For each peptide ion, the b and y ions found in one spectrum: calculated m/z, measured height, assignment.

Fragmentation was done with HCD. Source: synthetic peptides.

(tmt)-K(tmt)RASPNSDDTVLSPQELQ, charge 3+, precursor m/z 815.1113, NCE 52
1. 147.076: 0.96 [y1]
2. 260.160: 0.14 [y2]
3. 294.218: 0.02 [b1²⁺]
4. 372.268: 0.08 [b2²⁺]
5. 407.787: 0.02 [b3²⁺]
6. 451.303: 0.08 [b4²⁺]
7. 499.829: 0.05 [b5²⁺]
8. 556.851: 0.10 [b6²⁺]
9. 587.428: 0.12 [b1]
10. 600.367: 0.05 [b7²⁺]
11. 657.880: 0.43 [b8²⁺]
12. 715.394: 1.00 [b9²⁺]
13. 743.529: 0.04 [b2]
14. 765.917: 0.11 [b10²⁺]
15. 815.452: 0.02 [b11²⁺]
16. 1314.753: 0.04 [b8]
17. 1429.780: 0.05 [b9]

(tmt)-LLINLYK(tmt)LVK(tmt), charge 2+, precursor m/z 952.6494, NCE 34
1. 343.254: 0.82 [b1]
2. 376.276: 1.00 [y1]
3. 456.338: 0.88 [b2]
4. 475.344: 0.36 [y2]
5. 554.878: 0.09 [y5²⁺]
6. 569.422: 0.57 [b3]
7. 588.428: 0.31 [y3]
8. 611.420: 0.07 [y6²⁺]
9. 658.939: 0.19 [b7²⁺]
10. 668.442: 0.14 [y7²⁺]
11. 683.465: 0.38 [b4]
12. 715.481: 0.33 [b8²⁺]
13. 724.984: 0.12 [y8²⁺]
14. 765.015: 0.55 [b9²⁺]
15. 781.526: 0.25 [y9²⁺]
16. 796.549: 0.31 [b5]
17. 945.686: 0.32 [y4]
18. 959.613: 0.24 [b6]
19. 1108.749: 0.31 [y5]
20. 1221.833: 0.11 [y6]
21. 1316.871: 0.11 [b7]
22. 1335.876: 0.38 [y7]
23. 1429.955: 0.15 [b8]
24. 1448.960: 0.13 [y8]
25. 1529.023: 0.18 [b9]
26. 1562.045: 0.14 [y9]

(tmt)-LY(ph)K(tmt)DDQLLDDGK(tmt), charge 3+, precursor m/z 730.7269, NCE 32
1. 343.254: 0.06 [b1]
2. 376.276: 0.06 [y1]
3. 433.297: 0.42 [y2]
4. 529.788: 0.41 [b4²⁺]
5. 548.324: 0.23 [y3]
6. 587.302: 1.00 [b5²⁺]
7. 651.331: 0.21 [b6²⁺]
8. 663.351: 0.27 [y4]
9. 707.873: 0.39 [b7²⁺]
10. 764.415: 0.29 [b8²⁺]
11. 776.435: 0.21 [y5]
12. 802.948: 0.02 [y10²⁺]
13. 821.928: 0.32 [b9²⁺]
14. 879.442: 0.28 [b10²⁺]
15. 889.519: 0.07 [y6]
16. 924.463: 0.04 [y11²⁺]
17. 1132.605: 0.09 [y8]

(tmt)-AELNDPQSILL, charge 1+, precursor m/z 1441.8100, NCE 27
1. 301.207: 0.04 [b1]
2. 430.250: 0.07 [b2]
3. 543.334: 0.08 [b3]
4. 657.377: 0.09 [b4]
5. 670.413: 0.05 [y6]
6. 772.404: 1.00 [b5]
7. 997.515: 0.06 [b7]
8. 1084.547: 0.05 [b8]
9. 1197.631: 0.11 [b9]
10. 1310.715: 0.04 [b10]

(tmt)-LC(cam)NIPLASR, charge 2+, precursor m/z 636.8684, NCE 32
1. 175.119: 1.00 [y1]
2. 262.151: 0.06 [y2]
3. 333.188: 0.05 [y3]
4. 343.254: 0.59 [b1]
5. 446.272: 0.02 [y4]
6. 503.285: 0.10 [b2]
7. 543.325: 0.32 [y5]
8. 617.328: 0.35 [b3]
9. 656.409: 0.08 [y6]
10. 730.412: 0.60 [b4]
11. 770.452: 0.09 [y7]
12. 827.465: 0.02 [b5]
13. 930.483: 0.28 [y8]
14. 940.549: 0.13 [b6]
15. 1011.586: 0.09 [b7]
16. 1098.618: 0.12 [b8]

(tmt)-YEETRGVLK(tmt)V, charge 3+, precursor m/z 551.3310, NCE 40
1. 118.086: 0.02 [y1]
2. 393.234: 0.20 [b1]
3. 450.813: 0.02 [y6²⁺]
4. 454.737: 0.18 [b5²⁺]
5. 475.344: 0.45 [y2]
6. 483.248: 0.06 [b6²⁺]
7. 501.337: 1.00 [y7²⁺]
8. 522.276: 0.45 [b2]
9. 532.782: 0.06 [b7²⁺]
10. 565.858: 0.12 [y8²⁺]
11. 588.428: 0.45 [y3]
12. 589.324: 0.04 [b8²⁺]
13. 630.380: 0.12 [y9²⁺]
14. 651.319: 0.63 [b3]
15. 687.497: 0.07 [y4]
16. 744.518: 0.32 [y5]
17. 752.366: 0.12 [b4]
18. 1177.641: 0.02 [b8]

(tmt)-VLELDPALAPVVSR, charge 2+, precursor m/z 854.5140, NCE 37
1. 175.119: 0.14 [y1]
2. 262.151: 0.04 [y2]
3. 329.239: 0.49 [b1]
4. 361.219: 0.03 [y3]
5. 442.323: 0.21 [b2]
6. 557.341: 0.10 [y5]
7. 571.365: 0.31 [b3]
8. 628.378: 0.06 [y6]
9. 684.449: 0.09 [b4]
10. 741.462: 0.02 [y7]
11. 799.476: 0.56 [b5]
12. 812.499: 0.01 [y8]
13. 909.552: 1.00 [y9]
14. 967.566: 0.07 [b7]
15. 1024.579: 0.05 [y10]
16. 1080.650: 0.04 [b8]
17. 1137.663: 0.05 [y11]
18. 1151.687: 0.05 [b9]
19. 1266.705: 0.05 [y12]
20. 1379.789: 0.09 [y13]
21. 1533.909: 0.01 [b13]

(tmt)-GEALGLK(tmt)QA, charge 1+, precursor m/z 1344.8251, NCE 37
1. 287.192: 0.11 [b1]
2. 416.234: 0.54 [b2]
3. 487.271: 0.90 [b3]
4. 575.371: 0.57 [y3]
5. 600.355: 0.64 [b4]
6. 657.377: 1.00 [b5]
7. 688.456: 0.27 [y4]
8. 745.477: 0.57 [y5]
9. 770.461: 0.49 [b6]
10. 858.561: 0.30 [y6]
11. 929.598: 0.27 [y7]
12. 1127.719: 0.60 [b7]
13. 1255.777: 0.28 [b8]

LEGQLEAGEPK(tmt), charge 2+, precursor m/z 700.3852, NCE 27
1. 243.134: 0.15 [b2]
2. 300.155: 0.05 [b3]
3. 376.276: 0.27 [y1]
4. 428.214: 0.21 [b4]
5. 473.328: 1.00 [y2]
6. 541.298: 0.07 [b5]
7. 579.322: 0.03 [y9²⁺]
8. 602.371: 0.08 [y3]
9. 659.393: 0.54 [y4]
10. 670.341: 0.09 [b6]
11. 730.430: 0.46 [y5]
12. 741.378: 0.06 [b7]
13. 798.399: 0.04 [b8]
14. 859.472: 0.36 [y6]
15. 927.442: 0.06 [b9]

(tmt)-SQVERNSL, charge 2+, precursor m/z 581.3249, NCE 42
1. 132.102: 0.12 [y1]
2. 219.134: 0.27 [y2]
3. 317.202: 0.36 [b1]
4. 333.177: 0.04 [y3]
5. 415.240: 0.56 [b5²⁺]
6. 445.261: 1.00 [b2]
7. 472.262: 0.30 [b6²⁺]
8. 489.278: 0.39 [y4]
9. 515.778: 0.30 [b7²⁺]
10. 544.329: 0.89 [b3]
11. 618.321: 0.10 [y5]
12. 673.372: 0.85 [b4]
13. 717.389: 0.10 [y6]
14. 845.448: 0.13 [y7]

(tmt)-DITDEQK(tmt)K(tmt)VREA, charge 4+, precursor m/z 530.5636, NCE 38
1. 219.098: 0.01 [y2]
2. 345.197: 0.33 [b1]
3. 375.199: 0.05 [y3]
4. 396.932: 0.02 [y6³⁺]
5. 416.266: 0.07 [y5²⁺]
6. 439.619: 0.21 [y7³⁺]
7. 458.281: 0.21 [b2]
8. 474.267: 0.04 [y4]
9. 482.633: 1.00 [y8³⁺]
10. 520.975: 0.05 [y9³⁺]
11. 549.329: 0.15 [b8³⁺]
12. 554.658: 0.05 [y10³⁺]
13. 559.329: 0.08 [b3]
14. 582.352: 0.11 [b9³⁺]
15. 592.352: 0.19 [y11³⁺]
16. 594.895: 0.02 [y6²⁺]
17. 658.924: 0.01 [y7²⁺]
18. 674.356: 0.44 [b4]
19. 723.446: 0.02 [y8²⁺]
20. 780.959: 0.03 [y9²⁺]
21. 803.398: 0.05 [b5]
22. 831.483: 0.04 [y10²⁺]
23. 888.025: 0.02 [y11²⁺]
24. 931.457: 0.01 [b6]